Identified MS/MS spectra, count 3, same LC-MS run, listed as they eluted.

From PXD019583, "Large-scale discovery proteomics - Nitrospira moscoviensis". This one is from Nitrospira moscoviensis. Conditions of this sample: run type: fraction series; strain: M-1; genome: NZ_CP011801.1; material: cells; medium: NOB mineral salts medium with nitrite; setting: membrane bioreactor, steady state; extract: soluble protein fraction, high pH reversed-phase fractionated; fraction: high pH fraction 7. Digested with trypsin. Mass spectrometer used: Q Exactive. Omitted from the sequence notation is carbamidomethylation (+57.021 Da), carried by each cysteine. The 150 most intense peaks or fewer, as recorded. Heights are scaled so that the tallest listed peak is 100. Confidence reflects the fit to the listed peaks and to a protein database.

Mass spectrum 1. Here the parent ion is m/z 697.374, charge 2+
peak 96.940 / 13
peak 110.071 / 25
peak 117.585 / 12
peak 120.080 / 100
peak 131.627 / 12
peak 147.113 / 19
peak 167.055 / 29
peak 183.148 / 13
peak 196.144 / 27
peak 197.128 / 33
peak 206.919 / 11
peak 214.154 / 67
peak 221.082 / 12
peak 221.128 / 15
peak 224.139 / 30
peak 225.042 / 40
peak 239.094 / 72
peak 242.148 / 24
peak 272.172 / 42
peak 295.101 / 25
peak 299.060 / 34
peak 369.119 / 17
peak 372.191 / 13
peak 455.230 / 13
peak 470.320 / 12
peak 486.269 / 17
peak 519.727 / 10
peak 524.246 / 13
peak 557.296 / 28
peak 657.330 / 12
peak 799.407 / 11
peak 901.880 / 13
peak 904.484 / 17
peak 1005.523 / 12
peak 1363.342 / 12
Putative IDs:
1. QLFTSFIAHTTK [99%]
Chemical formula: C65H100N16O18
Peak assignments: 147.113 (y1) | 486.269 (y4) | 557.296 (y5) | 904.484 (y8) | 1005.523 (y9) | 242.148 (b2) | 224.139 (b2-H2O) | 372.191 (b3-NH3) | 214.154 (a2) | 110.071 (H immonium) | 120.080 (F immonium)

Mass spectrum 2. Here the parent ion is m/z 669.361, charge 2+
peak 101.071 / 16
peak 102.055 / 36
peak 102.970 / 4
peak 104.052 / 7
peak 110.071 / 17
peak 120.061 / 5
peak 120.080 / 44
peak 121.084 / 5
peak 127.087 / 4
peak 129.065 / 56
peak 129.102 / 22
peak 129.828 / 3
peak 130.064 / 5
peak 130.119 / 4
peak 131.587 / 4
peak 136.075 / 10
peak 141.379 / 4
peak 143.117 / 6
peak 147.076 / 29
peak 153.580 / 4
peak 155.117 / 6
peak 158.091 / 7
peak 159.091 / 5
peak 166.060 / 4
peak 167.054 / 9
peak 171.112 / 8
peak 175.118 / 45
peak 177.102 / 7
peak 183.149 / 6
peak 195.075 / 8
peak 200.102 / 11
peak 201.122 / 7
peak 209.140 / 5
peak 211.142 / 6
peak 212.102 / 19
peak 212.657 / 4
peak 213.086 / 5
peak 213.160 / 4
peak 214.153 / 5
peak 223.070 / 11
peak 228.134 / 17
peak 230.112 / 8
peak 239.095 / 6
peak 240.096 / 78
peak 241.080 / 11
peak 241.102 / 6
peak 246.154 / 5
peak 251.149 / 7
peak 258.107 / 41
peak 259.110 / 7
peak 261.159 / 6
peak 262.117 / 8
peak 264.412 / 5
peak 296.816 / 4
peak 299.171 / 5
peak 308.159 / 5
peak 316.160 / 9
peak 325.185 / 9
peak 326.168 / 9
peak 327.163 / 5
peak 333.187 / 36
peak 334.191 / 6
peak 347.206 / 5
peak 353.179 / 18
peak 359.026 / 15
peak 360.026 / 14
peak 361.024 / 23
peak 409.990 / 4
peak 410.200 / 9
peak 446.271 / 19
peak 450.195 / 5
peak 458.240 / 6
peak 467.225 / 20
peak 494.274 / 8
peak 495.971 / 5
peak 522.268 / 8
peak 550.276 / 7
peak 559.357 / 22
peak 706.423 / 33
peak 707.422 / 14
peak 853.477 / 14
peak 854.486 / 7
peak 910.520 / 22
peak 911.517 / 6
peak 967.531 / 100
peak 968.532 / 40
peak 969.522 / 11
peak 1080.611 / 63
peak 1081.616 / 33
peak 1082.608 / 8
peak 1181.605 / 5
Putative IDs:
1. EQLGGFFLISAR [99%]
Chemical formula: C62H96N16O17
Peak assignments: 175.118 (y1) | 246.154 (y2) | 333.187 (y3) | 446.271 (y4) | 559.357 (y5) | 706.423 (y6) | 853.477 (y7) | 910.520 (y8) | 967.531 (y9) | 1080.611 (y10) | 258.107 (b2) | 158.091 (y1-NH3) | 316.160 (y3-NH3) | 240.096 (b2-H2O) | 241.080 (b2-NH3) | 353.179 (b3-H2O) | 410.200 (b4-H2O) | 467.225 (b5-H2O) | 102.055 (a1) | 230.112 (a2) | 143.117 (LG-CO internal) | 171.112 (LG internal) | 201.122 (IS internal) | 228.134 (LGG internal) | 261.159 (FL internal) | 262.117 (GGF internal) | 299.171 (QLG internal) | 101.071 (Q immonium) | 120.080 (F immonium) | 121.084 (F immonium 13C) | 241.102 (b2-H2O 13C) | 259.110 (b2 13C) | 334.191 (y3 13C) | 707.422 (y6 13C) | 854.486 (y7 13C) | 911.517 (y8 13C) | 968.532 (y9 13C) | 1081.616 (y10 13C)

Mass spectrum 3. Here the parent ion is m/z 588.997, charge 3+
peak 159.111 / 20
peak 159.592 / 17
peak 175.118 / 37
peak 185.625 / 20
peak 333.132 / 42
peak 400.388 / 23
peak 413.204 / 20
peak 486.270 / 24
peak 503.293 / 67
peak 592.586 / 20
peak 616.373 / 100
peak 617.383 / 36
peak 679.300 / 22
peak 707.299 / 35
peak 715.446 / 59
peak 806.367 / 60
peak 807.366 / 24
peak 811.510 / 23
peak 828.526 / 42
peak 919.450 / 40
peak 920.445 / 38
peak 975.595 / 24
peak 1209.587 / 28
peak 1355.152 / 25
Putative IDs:
1. ETDLEHVILVLNTIR [90%]
Chemical formula: C78H133N21O25
Peak assignments: 175.118 (y1) | 503.293 (y4) | 616.373 (y5) | 715.446 (y6) | 828.526 (y7) | 486.270 (y4-NH3) | 707.299 (b6-H2O) | 806.367 (b7-H2O) | 919.450 (b8-H2O) | 807.366 (b7-H2O 13C)